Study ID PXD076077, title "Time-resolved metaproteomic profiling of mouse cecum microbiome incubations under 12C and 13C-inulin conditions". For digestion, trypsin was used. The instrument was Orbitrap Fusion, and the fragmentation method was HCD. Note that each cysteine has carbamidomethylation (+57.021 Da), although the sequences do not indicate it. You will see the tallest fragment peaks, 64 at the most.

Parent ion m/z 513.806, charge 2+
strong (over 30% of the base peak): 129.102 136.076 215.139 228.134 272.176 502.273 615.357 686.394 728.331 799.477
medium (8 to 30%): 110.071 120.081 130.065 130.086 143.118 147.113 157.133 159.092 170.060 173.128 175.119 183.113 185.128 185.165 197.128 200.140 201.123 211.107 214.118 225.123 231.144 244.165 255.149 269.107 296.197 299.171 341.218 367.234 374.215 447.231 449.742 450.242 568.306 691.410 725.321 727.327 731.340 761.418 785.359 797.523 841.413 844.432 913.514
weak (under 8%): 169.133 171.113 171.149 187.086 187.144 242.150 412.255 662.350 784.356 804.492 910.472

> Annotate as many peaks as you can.
175.119	y1
200.140	a2
211.107	b2-NH3
228.134	b2
341.218	b3
374.215	y3
412.255	b4
502.273	y4
615.357	y5
686.394	y6
799.477	y7

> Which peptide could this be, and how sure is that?
1. QVLALQAQR: very strong, 98%

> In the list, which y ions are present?
y1, y3, y4, y5, y6 and y7.

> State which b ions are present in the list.
b2, b3 and b4.